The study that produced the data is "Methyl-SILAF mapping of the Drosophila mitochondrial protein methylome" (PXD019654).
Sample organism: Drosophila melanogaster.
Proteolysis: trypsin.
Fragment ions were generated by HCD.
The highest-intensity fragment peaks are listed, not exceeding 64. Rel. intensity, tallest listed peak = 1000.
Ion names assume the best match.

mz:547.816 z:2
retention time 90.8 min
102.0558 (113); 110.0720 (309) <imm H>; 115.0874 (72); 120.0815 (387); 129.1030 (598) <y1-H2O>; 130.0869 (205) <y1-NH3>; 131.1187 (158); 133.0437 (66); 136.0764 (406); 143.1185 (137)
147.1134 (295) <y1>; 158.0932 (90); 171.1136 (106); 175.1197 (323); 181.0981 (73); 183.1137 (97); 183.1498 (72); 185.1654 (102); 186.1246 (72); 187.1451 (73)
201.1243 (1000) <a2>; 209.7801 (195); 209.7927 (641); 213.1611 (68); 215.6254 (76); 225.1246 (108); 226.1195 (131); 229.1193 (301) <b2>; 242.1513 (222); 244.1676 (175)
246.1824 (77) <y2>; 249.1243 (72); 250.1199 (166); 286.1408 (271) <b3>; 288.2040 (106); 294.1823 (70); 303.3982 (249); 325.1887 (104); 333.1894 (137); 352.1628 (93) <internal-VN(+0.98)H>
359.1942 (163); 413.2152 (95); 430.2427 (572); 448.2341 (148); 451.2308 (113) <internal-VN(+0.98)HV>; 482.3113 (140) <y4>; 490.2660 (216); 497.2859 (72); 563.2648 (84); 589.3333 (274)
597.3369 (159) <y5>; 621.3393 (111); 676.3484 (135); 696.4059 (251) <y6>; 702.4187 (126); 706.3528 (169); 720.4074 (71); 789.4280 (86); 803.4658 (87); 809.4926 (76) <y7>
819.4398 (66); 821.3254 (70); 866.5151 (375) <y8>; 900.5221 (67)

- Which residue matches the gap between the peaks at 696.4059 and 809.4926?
  The distance between the peaks is 113.0867, which fits the residue mass of leucine or isoleucine (L/I), 113.0841.

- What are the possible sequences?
  DLGLVN(+0.98)HVVK (99%)

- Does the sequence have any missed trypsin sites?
  None.

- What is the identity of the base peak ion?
  The identity of the m/z 201.1243 peak is a2: the first 2 residues (DL), charge 1+, minus CO.

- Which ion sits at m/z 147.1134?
  m/z 147.1134, ion y1, the last residue (K), charge 1+.

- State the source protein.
  SD19268p (Dmel\CG8778, A1Z934), residues 210 to 219.